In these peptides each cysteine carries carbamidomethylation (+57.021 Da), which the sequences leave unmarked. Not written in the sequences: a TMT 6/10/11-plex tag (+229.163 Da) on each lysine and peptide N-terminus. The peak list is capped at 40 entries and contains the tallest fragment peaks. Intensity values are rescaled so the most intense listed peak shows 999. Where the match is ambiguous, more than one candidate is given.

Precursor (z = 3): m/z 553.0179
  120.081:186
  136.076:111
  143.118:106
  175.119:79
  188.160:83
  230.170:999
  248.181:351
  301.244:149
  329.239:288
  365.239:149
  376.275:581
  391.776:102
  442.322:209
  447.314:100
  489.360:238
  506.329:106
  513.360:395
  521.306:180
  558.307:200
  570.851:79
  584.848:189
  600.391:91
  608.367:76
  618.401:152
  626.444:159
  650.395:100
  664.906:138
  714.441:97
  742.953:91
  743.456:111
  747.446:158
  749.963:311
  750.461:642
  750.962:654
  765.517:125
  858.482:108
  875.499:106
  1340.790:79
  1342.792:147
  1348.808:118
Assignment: VLAIRQEELK (confidence 99%)
Modifications: only the fixed ones; Monoisotopic mass: 1656.0340 Da; Matched intensity: 51%; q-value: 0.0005; From protein: Multidrug resistance-associated protein 1 (ABCC1, P33527); Position in protein: 528-537; Species: Homo sapiens
Annotated peaks: [(230.170, "cleaved tag"), (301.244, "a_1"), (329.239, "b_1"), (376.275, "y_1"), (391.776, "b_5++"), (442.322, "b_2"), (489.360, "y_2"), (513.360, "b_3"), (584.848, "b_8++"), (600.391, "y_3-H2O"), (608.367, "y_8++"), (618.401, "y_3"), (626.444, "b_4"), (664.906, "y_9++"), (747.446, "y_4"), (765.517, "b_5-NH3"), (858.482, "y_5-NH3"), (875.499, "y_5")]

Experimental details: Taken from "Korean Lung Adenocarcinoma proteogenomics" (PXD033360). Source species: Homo sapiens. Sample conditions: material: lung tissue; clinical group: never-smoker lung adenocarcinoma without EGFR or ALK alteration; extract: tryptic peptides, high-pH reversed-phase fraction, global proteome; fraction: 12. Digest: trypsin. Instrument = Q Exactive; fragmentation = HCD.